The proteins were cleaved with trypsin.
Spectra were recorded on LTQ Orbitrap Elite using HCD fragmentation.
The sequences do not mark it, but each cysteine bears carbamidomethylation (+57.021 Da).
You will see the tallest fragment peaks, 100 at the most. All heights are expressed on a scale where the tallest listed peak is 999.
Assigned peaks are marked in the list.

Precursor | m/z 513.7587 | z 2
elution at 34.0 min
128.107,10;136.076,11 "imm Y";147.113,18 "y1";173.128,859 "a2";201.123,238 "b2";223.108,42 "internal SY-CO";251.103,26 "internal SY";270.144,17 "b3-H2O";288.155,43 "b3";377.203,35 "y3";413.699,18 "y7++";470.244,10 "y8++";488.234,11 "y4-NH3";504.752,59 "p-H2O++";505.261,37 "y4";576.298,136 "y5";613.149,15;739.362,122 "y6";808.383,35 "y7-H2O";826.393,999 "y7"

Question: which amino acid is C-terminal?
Lysine, written K.

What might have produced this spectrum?
SISYAQTEK (0.99)